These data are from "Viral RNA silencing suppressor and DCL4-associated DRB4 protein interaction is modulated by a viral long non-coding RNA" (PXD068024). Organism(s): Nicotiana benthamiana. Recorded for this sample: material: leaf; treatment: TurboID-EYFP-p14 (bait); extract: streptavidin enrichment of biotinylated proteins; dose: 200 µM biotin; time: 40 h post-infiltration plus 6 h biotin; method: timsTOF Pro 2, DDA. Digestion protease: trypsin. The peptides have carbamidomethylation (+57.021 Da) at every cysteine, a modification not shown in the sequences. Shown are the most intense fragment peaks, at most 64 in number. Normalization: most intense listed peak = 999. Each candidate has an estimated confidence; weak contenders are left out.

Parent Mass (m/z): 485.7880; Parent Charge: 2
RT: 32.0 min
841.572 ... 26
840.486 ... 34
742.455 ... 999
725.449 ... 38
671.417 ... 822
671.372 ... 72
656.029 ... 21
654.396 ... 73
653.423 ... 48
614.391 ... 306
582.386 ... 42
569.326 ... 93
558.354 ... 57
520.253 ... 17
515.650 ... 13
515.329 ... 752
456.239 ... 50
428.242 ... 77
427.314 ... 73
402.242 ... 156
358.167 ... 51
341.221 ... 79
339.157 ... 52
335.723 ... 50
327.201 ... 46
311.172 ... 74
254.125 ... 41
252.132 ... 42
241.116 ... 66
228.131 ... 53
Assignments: y3 (402.242), y4 (515.329), y5 (614.391), y6 (671.417), y7 (742.455), b5 (456.239), b6 (569.326), y6-NH3 (654.396), internal LN (228.131)
Peptide: DLAGVLLNR - confident
Mods: none; Calculated mass: 969.5607 Da; Explained intensity: 76%; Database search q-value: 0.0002; Precursor neutral mass: 969.561 Da; Order not fixed by the main ion series: D1-L2, L7-R9